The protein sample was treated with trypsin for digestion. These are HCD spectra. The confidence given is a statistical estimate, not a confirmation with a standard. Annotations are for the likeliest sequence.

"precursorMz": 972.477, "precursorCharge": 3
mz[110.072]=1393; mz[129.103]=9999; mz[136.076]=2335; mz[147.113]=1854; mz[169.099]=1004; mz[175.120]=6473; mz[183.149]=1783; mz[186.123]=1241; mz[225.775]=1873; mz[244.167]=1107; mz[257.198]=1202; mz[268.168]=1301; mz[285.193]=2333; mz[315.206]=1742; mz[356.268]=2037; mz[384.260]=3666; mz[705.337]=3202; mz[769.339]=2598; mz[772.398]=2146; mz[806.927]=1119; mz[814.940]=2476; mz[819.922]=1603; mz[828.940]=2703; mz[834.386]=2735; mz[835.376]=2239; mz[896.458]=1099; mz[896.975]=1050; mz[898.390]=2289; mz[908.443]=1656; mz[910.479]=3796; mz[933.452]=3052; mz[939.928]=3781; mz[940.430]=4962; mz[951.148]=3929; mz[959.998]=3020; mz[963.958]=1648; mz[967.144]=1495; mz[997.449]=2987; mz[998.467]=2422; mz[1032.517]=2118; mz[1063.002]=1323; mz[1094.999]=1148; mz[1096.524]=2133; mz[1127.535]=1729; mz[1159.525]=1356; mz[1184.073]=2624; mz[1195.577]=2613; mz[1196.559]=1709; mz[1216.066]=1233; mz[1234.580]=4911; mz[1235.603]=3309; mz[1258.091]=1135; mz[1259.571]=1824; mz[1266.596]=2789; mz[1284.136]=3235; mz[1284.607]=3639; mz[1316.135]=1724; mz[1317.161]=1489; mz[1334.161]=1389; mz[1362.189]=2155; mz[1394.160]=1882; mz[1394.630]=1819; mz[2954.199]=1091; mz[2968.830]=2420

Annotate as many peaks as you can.
imm(Y) 136.076
b2-NH3 169.099
y1 175.120
b2 186.123
a3 257.198
b3-NH3 268.168
b3 285.193
a4 356.268
b4 384.260
y6-CH4SO 705.337
y6 769.339
b15++ 772.398
b16-H2O++ 819.922
b16++ 828.940
b9-NH3 896.458
y7 898.390
b17++ 910.479
y8-CH4SO 933.452
precursor-CH4SO+++ 951.148
b18++ 959.998
y8 997.449
y9-CH4SO 1032.517
y19-CH4SO++ 1063.002
y19++ 1094.999
y9 1096.524
y20-CH4SO++ 1127.535
y20++ 1159.525
y21-CH4SO++ 1184.073
y10-CH4SO 1195.577
y21++ 1216.066
y22-NH3++ 1258.091
y10 1259.571
y22++ 1266.596
y23-CH4SO++ 1284.136
y23++ 1316.135
y25++ 1394.160

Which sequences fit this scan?
  KGVVTLEEGRGSENSLYVVEGM(ox)QFDR [very high]

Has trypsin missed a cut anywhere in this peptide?
The sequence shows 2: after K1 and R10.